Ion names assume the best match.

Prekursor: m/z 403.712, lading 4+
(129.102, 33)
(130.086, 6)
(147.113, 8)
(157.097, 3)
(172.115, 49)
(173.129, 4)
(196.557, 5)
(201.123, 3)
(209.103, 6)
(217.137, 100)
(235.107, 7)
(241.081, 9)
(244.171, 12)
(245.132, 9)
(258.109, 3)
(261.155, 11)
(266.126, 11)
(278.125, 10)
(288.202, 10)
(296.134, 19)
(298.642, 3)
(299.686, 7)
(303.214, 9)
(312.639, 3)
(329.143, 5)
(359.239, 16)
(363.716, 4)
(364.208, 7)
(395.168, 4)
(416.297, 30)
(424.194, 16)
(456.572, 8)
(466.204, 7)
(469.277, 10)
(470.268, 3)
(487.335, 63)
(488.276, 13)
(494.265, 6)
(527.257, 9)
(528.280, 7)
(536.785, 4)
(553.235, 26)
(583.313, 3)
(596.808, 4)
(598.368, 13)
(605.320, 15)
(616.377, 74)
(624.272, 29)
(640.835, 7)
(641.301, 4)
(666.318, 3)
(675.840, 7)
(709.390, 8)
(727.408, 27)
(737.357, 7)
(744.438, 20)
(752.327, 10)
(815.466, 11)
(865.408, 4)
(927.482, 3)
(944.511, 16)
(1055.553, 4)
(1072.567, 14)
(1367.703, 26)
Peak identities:
147.11: y(1) +K
303.21: y(2) +R
416.30: y(3) +L
487.34: y(4) +A
244.17: y(4)^2
616.38: y(5) +E
744.44: y(6) +Q
815.47: y(7) +A
944.51: y(8) +E
1072.57: y(9) +Q
536.79: y(9)^2
605.32: y(10)^2 +H
640.84: y(11)^2 +A
1367.70: y(12) +S
456.57: y(12)^3
494.27: y(13)^3 +I
245.13: b(2) +MI
129.10: y(1)-18
130.09: y(1)-17
598.37: y(5)-18
299.69: y(5)-18^2
727.41: y(6)-17
363.72: y(6)-18^2
364.21: y(6)-17^2
927.48: y(8)-17
1055.55: y(9)-17
528.28: y(9)-17^2
596.81: y(10)-17^2
675.84: y(12)-17^2
217.14: a(2)
173.13: internal IS-28
201.12: internal IS
209.10: internal AH
258.11: internal QE
266.13: internal HQ
278.13: internal SAH-18
296.13: internal SAH
329.14: internal QEA
395.17: internal HQE
424.19: internal SAHQ
466.20: internal AHQE
470.27: internal EALR
ID: MISAHQEAQEALRK, high
Modified residues: none
Calculated mass: 1610.8199 Da
Share of listed intensity explained: 73%
Cleavages seen: 13 of 13
Species: Sordaria macrospora
Order not fixed by the main ion series: none

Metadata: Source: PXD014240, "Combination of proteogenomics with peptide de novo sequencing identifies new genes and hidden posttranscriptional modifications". The sample originates from Sordaria macrospora. Proteins were cut into peptides with trypsin.